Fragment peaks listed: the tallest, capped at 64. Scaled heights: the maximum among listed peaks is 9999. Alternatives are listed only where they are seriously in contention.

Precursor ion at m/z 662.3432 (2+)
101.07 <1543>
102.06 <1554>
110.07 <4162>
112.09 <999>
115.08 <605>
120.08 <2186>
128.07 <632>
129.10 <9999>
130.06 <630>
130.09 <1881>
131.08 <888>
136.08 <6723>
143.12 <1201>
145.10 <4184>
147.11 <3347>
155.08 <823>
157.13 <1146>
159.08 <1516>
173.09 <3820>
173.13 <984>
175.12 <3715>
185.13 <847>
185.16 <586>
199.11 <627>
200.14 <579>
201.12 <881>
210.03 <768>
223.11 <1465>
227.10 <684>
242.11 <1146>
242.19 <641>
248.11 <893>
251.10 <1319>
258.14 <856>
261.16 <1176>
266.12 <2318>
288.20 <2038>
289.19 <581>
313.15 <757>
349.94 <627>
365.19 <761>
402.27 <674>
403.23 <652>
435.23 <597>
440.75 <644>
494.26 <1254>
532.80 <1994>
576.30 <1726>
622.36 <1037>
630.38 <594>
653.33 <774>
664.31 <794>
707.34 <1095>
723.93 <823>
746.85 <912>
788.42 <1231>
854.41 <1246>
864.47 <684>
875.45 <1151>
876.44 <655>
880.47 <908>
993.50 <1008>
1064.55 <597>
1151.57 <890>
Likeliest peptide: TASAEEIKAFEK [near certain, 99%]
Formula: C58H94N14O21; Share of listed intensity explained: 37%; Backbone bonds with an ion: 5 of 11; From protein: Phospholipase A-2-activating protein (PLAA, Q9Y263); Location: 304-315; Taxon: Homo sapiens
Interpreted peaks:
101.07 <1543> [unassigned]
102.06 <1554> [imm(E)]
110.07 <4162> [unassigned]
112.09 <999> [unassigned]
115.08 <605> [unassigned]
120.08 <2186> [imm(F)]
128.07 <632> [unassigned]
129.10 <9999> [y1-H2O]
130.06 <630> [unassigned]
130.09 <1881> [y1-NH3]
131.08 <888> [unassigned]
136.08 <6723> [unassigned]
143.12 <1201> [unassigned]
145.10 <4184> [a2]
147.11 <3347> [y1]
155.08 <823> [b2-H2O]
157.13 <1146> [unassigned]
159.08 <1516> [unassigned]
173.09 <3820> [b2]
173.13 <984> [unassigned]
175.12 <3715> [unassigned]
185.13 <847> [unassigned]
185.16 <586> [unassigned]
199.11 <627> [unassigned]
200.14 <579> [unassigned]
201.12 <881> [unassigned]
210.03 <768> [unassigned]
223.11 <1465> [unassigned]
227.10 <684> [unassigned]
242.11 <1146> [b3-H2O]
242.19 <641> [unassigned]
248.11 <893> [unassigned]
251.10 <1319> [unassigned]
258.14 <856> [y2-H2O]
261.16 <1176> [unassigned]
266.12 <2318> [unassigned]
288.20 <2038> [unassigned]
289.19 <581> [unassigned]
313.15 <757> [b4-H2O]
349.94 <627> [unassigned]
365.19 <761> [unassigned]
402.27 <674> [unassigned]
403.23 <652> [unassigned]
435.23 <597> [unassigned]
440.75 <644> [unassigned]
494.26 <1254> [y4]
532.80 <1994> [unassigned]
576.30 <1726> [y10++]
622.36 <1037> [y5]
630.38 <594> [unassigned]
653.33 <774> [unassigned]
664.31 <794> [unassigned]
707.34 <1095> [unassigned]
723.93 <823> [unassigned]
746.85 <912> [unassigned]
788.42 <1231> [unassigned]
854.41 <1246> [unassigned]
864.47 <684> [y7]
875.45 <1151> [unassigned]
876.44 <655> [unassigned]
880.47 <908> [unassigned]
993.50 <1008> [unassigned]
1064.55 <597> [unassigned]
1151.57 <890> [unassigned]

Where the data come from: The sample derives from Homo sapiens. Sample details: strain: primary erythroid progenitor (CFU-E) cells; material: whole cell lysate; clinical group: healthy donor; treatment: unstimulated, growth factor deprived; method: label-free LC-MS/MS, Q Exactive. The digestion used trypsin. The spectra were recorded with HCD fragmentation.